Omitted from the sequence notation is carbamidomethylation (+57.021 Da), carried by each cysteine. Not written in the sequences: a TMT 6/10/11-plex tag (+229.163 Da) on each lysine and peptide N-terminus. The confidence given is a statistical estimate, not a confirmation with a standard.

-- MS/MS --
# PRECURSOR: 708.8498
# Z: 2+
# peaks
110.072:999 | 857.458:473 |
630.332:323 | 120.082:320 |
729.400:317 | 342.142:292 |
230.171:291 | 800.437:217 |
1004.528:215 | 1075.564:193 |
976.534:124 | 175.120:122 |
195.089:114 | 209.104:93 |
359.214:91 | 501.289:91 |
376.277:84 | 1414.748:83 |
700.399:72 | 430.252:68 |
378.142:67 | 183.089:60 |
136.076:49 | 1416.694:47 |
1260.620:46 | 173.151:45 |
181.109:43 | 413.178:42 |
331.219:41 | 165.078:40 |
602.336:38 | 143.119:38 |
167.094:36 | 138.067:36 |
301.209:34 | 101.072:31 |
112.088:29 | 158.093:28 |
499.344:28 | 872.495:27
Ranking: {"EAAEVAGFAHGE": "confident, 99%"}
Elemental formula: C59[13C]4H94N15[15N]O21
Calculated mass: 1415.6884 Da
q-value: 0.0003
Measured neutral mass: 1415.685 Da
Peptide ends: one end was not made by the enzyme
Order not shown by the fragments: H10-E12
Fragment matches: 342.142 -> y3 +HGE; 413.178 -> y4 +A; 359.214 -> b1 +E; 430.252 -> b2 +A; 501.289 -> b3 +A; 630.332 -> b4 +E; 729.400 -> b5 +V; 800.437 -> b6 +A; 857.458 -> b7 +G; 1004.528 -> b8 +F; 1075.564 -> b9 +A; 331.219 -> a1; 602.336 -> a4; 976.534 -> a8; 1416.694 -> precursor; 167.094 -> int. HG-CO; 181.109 -> int. AH-CO; 195.089 -> int. HG; 209.104 -> int. AH; 110.072 -> imm(H); 120.082 -> imm(F); 230.171 -> whole tag

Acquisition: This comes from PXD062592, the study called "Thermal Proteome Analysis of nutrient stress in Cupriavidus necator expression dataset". The sample material stems from Cupriavidus necator H16. Sample details: strain: H16; material: cells. The digest was prepared with trypsin. These spectra were measured on Q Exactive. Peaks come from MaxQuant's processed lists, in which most multiply charged fragments are given as 1+.